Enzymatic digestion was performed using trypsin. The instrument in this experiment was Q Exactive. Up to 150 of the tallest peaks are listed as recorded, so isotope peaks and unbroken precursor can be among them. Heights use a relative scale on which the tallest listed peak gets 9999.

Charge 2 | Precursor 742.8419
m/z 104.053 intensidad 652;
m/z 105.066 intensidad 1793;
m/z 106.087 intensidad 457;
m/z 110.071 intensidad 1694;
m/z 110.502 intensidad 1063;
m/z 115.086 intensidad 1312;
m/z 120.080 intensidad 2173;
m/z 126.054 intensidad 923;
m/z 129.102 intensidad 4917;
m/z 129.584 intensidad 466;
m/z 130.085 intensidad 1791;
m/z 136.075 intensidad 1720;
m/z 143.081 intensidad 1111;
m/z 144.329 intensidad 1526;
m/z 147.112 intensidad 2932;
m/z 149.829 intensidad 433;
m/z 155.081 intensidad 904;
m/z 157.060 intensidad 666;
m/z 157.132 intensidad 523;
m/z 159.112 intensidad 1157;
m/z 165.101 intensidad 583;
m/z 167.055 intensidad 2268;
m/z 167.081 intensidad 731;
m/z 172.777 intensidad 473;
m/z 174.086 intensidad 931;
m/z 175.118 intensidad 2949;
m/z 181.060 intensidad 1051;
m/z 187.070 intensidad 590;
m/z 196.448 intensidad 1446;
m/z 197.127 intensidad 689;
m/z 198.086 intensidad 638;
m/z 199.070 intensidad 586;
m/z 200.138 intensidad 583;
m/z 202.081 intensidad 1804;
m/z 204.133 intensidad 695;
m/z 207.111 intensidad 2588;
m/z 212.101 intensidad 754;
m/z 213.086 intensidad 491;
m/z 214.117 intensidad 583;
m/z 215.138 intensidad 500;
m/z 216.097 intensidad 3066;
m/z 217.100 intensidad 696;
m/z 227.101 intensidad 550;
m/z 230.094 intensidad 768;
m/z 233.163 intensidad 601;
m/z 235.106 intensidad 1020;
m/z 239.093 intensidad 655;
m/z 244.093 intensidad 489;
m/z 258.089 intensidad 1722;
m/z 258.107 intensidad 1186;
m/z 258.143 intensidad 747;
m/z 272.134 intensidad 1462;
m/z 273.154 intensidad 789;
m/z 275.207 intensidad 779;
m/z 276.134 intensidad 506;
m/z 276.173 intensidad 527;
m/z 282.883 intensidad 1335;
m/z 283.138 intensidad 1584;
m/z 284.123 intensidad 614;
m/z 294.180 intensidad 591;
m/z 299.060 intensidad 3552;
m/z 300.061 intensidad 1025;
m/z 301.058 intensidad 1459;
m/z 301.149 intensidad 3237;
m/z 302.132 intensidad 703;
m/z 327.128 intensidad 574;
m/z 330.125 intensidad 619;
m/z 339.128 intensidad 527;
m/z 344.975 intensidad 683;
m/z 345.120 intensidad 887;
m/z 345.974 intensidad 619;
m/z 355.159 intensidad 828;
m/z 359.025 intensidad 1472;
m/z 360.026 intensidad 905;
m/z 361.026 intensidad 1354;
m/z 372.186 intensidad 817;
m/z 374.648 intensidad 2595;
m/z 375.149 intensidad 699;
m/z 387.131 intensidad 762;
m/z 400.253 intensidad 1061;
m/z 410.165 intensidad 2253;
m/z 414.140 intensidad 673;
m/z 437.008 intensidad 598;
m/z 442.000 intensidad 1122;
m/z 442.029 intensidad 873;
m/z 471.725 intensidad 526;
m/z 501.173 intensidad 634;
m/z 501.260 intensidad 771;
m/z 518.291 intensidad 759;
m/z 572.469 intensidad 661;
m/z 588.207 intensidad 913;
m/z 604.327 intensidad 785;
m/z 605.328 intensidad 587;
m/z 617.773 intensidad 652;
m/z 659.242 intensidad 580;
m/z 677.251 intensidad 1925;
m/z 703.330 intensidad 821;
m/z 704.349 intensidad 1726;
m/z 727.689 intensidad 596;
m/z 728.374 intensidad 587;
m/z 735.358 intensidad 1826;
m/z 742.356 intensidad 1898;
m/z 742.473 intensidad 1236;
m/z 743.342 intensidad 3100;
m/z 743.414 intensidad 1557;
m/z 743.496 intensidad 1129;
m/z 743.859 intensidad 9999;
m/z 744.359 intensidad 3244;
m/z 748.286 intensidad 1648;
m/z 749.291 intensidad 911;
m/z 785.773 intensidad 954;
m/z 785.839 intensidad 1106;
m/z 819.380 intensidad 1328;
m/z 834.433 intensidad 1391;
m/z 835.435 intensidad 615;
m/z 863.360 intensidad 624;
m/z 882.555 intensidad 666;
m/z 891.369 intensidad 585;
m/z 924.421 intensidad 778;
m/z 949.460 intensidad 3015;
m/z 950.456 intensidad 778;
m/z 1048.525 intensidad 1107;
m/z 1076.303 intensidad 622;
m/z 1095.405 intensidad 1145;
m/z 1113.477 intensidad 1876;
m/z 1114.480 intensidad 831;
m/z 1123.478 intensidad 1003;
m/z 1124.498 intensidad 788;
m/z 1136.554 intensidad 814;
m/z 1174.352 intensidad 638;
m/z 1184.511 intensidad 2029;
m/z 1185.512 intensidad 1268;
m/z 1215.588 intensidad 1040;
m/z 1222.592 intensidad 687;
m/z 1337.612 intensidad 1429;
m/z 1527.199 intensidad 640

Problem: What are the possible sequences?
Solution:
1. NSVAYMDGESGNLK, 0.90

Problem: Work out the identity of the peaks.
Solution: 147.112 y1 +K, 518.291 y5, 704.349 y7 +GE, 819.380 y8 +D, 1113.477 y10 +YM, 1184.511 y11 +A, 202.081 b2 +NS, 301.149 b3 +V, 372.186 b4 +A, 129.102 y1-H2O, 130.085 y1-NH3, 501.260 y5-NH3, 283.138 b3-H2O, 284.123 b3-NH3, 355.159 b4-NH3, 174.086 a2, 273.154 a3, 258.143 internal SVA, 104.053 immonium M, 136.075 immonium Y, 1114.480 y10 isotope, 1185.512 y11 isotope

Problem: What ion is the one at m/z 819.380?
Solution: For m/z 819.380, the assignment is y8: the last 8 residues (DGESGNLK), charge 1+.

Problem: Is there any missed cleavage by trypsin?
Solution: Missed sites: 0.

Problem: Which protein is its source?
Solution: Collagen, type I, alpha 2 (COL1A2, A0A671TPX8), residues 1260 to 1273.

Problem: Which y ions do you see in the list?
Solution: y1, y5, y7, y8, y10 and y11.